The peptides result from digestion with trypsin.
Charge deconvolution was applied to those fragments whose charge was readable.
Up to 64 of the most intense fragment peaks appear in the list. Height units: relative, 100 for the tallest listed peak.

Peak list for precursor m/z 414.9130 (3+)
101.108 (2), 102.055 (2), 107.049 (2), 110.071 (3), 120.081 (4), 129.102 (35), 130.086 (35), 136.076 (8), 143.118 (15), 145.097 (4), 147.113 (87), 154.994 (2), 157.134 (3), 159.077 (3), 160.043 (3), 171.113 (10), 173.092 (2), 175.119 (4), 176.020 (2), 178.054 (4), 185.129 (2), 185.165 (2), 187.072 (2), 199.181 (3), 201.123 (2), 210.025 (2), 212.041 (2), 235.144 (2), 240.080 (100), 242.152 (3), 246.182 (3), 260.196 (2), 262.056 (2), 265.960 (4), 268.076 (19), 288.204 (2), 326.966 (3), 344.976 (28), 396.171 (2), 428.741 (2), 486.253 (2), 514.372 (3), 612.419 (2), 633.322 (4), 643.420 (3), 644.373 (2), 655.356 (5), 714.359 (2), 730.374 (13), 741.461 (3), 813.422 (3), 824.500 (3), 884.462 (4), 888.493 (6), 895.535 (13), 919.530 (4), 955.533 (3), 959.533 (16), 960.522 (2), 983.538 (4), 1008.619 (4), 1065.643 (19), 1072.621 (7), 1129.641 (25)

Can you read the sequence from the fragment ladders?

For the precursor at m/z 414.9130 in charge state 3+, the neutral mass is 1241.717 Da.

Reading from the C-terminal end, the y series starts at water plus a proton (19.018):
y1 147.113: +128.095 = K
y2 246.182: +99.069 = V
y? 612.419: +366.237 = a gap, left open
y? 741.461: +129.042 = E
y? 888.493: +147.032 = M(+15.99)
y? 959.533: +71.040 = A
y? 1072.621: +113.088 = L/I
y? 1129.641: +57.020 = G
Step from the last y ion to MH+: 113.08 = L/I

Beginning at a proton (1.007), read the b ions from the N-terminus:
b2 171.113: +170.106 = a gap (could be A + V, or G + L/I, in either order)
b? 884.462: +713.349 = a gap, left open
From the end of the b ladder to the whole peptide (MH+, less water): 340.25 = a gap, left open

From b 884.462, y 612.419 and the neutral mass: 253.15 = a gap (could be P + R, in either order)
From b 884.462, y 246.182 and the neutral mass: 113.09 = L/I

Combined: LGLAM[Oxidation]E<253.15>LVK. These steps give only the mass of each gap. L is written for L/I.

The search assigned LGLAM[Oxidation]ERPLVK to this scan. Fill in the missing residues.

- RP: calculated 253.154, observed 253.15
The peptide's calculated mass is 1241.717 Da.

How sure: confident
Annotated peaks: 101.108 immonium K, 102.055 immonium E, 129.102 y1-H2O, 130.086 y1-NH3, 143.118 a2, 147.113 y1, 171.113 b2, 242.152 int. GLA, 246.182 y2, 612.419 y5, 741.461 y6, 824.500 y7-CH4SO, 884.462 b8, 888.493 y7, 895.535 y8-CH4SO, 959.533 y8, 1008.619 y9-CH4SO, 1065.643 y10-CH4SO, 1072.621 y9, 1129.641 y10